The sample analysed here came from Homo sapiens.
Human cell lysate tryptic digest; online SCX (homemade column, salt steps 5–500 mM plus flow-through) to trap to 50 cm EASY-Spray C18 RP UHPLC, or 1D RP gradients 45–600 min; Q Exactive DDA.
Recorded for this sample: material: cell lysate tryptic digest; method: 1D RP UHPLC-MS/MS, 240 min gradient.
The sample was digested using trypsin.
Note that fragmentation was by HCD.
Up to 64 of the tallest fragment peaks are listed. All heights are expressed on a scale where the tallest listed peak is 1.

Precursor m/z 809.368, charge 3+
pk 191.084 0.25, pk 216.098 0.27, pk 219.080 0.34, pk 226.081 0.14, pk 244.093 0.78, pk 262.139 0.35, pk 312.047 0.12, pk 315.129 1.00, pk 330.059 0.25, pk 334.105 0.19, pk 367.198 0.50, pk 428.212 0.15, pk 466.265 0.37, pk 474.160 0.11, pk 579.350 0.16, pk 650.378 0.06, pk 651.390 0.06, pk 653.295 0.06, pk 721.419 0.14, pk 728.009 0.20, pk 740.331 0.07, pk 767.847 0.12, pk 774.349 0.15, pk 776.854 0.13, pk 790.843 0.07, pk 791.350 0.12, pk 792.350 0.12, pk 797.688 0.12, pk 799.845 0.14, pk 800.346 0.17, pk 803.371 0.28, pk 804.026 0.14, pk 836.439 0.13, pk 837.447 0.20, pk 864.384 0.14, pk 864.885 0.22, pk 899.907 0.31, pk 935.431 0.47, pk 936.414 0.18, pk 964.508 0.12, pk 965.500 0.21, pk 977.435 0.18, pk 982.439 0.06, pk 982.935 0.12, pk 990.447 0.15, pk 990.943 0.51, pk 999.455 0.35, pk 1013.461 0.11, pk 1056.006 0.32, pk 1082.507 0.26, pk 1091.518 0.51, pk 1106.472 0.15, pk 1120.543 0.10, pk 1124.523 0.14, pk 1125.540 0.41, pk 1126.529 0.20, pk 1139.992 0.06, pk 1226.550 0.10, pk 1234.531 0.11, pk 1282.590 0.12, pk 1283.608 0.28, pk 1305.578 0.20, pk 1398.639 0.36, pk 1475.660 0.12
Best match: NEAIQAAHDAVAQEGQC[Carbamidomethyl]RVDDK with an M+1 precursor (90%)
Calculated monoisotopic mass: 2424.1088 Da
Share of listed intensity explained: 53%
Cleavages seen: 12 of 21
Protein: Ubiquitin carboxyl-terminal hydrolase isozyme L1 (UCHL1, P09936)
Residues whose order the peaks leave open: N1-E2, H8-V11, G15-D20
Marked peaks: [(216.098, "a2"), (226.081, "b2-H2O"), (244.093, "b2"), (262.139, "y2"), (315.129, "b3"), (428.212, "b4"), (653.295, "y11^2"), (728.009, "y20^3"), (774.349, "y6-H2O"), (803.371, "p-NH3^3"), (864.384, "y15^2"), (864.885, "y15^2 iso1"), (899.907, "y16^2"), (935.431, "y17^2"), (977.435, "y8"), (990.447, "y18-H2O^2"), (990.943, "y18-NH3^2"), (999.455, "y18^2"), (1056.006, "y19^2"), (1082.507, "b20^2"), (1091.518, "y20^2"), (1106.472, "y9"), (1120.543, "b11"), (1139.992, "b21^2"), (1234.531, "y10"), (1305.578, "y11")]
Apparently also in the isolation window: M[Oxidation]ADGTC[Carbamidomethyl]QDAAIVGYK (2+, m/z 808.35): b2 219.080, b3 334.105, y3 367.198, y4 466.265, y5 579.350, y7 721.419, y9 964.508